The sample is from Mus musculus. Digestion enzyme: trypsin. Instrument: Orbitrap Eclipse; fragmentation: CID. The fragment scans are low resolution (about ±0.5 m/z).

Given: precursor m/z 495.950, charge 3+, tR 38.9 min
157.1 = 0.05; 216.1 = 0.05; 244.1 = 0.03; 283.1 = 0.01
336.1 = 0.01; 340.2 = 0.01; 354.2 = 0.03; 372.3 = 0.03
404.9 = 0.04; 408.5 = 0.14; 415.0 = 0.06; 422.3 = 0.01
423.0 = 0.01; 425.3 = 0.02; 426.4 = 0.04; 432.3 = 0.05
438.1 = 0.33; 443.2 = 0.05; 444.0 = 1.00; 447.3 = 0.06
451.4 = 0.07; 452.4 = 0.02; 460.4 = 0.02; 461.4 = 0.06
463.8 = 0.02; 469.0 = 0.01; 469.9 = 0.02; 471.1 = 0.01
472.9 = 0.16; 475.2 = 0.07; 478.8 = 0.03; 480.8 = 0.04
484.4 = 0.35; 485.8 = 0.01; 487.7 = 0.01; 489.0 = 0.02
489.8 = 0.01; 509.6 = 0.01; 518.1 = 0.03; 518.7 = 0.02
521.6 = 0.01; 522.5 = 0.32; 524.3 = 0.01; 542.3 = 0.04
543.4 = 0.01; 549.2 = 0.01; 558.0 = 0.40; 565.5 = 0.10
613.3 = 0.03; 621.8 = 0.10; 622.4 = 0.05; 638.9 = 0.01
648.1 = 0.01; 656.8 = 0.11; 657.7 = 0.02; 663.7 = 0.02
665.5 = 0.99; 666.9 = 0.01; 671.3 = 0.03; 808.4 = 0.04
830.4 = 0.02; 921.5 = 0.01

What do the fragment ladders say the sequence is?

A precursor at m/z 495.950 with charge 3+ means a neutral mass of 1484.828 Da.

Reading the b ions from the N-terminus, with a proton (1.007) as the start:
b? 157.1: +156.1 = a gap (could be R, or G + V, in either order)
b? 244.1: +87.0 = S
b? 372.3: +128.2 = Q
b? 443.2: +70.9 = A
b? 542.3: +99.1 = V
b? 671.3: +129.0 = E
b? 808.4: +137.1 = H
b? 921.5: +113.1 = L/I
MH+ - H2O - last b ion: 546.3 = a gap (could be K(+304.21) + N, in either order)

Result: {156.1}SQAVEHL{546.3}, incomplete where a mass is shown. Read L as L or I.

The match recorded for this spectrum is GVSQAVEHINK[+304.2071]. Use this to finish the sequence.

GV accounts for the 156.1 gap (calc. 156.090).
NK[+304.2071] accounts for the 546.3 gap (calc. 546.345).
The peptide's calculated mass is 1484.827 Da.

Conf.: 99%
Labelled peaks: b2+ 157.1, a3+ 216.1, b3+ 244.1, b4-H2O+ 354.2, b4+ 372.3, b8++ 404.9, y4++ 408.5, b5-H2O+ 425.3, b5+ 443.2, y9+++ 444.0, y1+ 451.4, y1+ 13C 452.4, b9++ 461.4, y5++ 472.9, y6++ 522.5, b6+ 542.3, b6+ 13C 543.4, y7++ 558.0, y2+ 565.5, y8++ 621.8, y9-NH3++ or y9-H2O++ 656.8, y9++ 665.5, b7+ 671.3, b8+ 808.4, b9+ 921.5